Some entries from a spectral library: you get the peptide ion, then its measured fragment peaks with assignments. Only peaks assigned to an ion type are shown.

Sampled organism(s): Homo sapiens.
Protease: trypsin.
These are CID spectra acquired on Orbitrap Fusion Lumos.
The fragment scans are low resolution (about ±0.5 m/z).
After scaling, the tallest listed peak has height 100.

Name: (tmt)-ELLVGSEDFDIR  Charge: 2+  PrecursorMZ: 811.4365
271.3	3	y2-NH3
288.2	44	y2
331.3	2	a1
359.2	6	b1
444.3	2	a2
472.4	11	b2
550.4	17	y4
557.4	2	a3
585.5	19	b3
665.5	6	y5
684.5	20	b4
741.5	6	b5
802.6	6	parent-H2O^2
828.6	3	b6
881.5	3	y7
938.5	18	y8
939.4	2	y8 isotope
957.6	7	b7
1037.6	13	y9
1072.7	35	b8
1150.7	9	y10
1219.8	3	b9
1263.7	9	y11
1316.7	2	b10-H2O
1334.7	100	b10
1335.6	6	b10 isotope
1447.8	5	b11
Match confidence: 99%

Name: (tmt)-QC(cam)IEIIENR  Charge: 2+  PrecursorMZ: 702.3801
272.2	14	y2-NH3
289.1	43	y2
330.2	8	a1
358.2	17	b1
418.2	4	y3
490.3	4	a2
518.3	15	b2
531.3	9	y4
603.4	6	a3
631.5	16	b3
644.4	33	y5
693.9	62	parent-H2O^2
732.5	5	a4
760.5	60	b4
773.5	15	y6
873.6	53	b5
886.6	11	y7
986.6	41	b6
1029.5	5	y8-NH3
1046.6	39	y8
1087.7	4	a7
1115.7	100	b7
1229.7	18	b8
Match confidence: 99%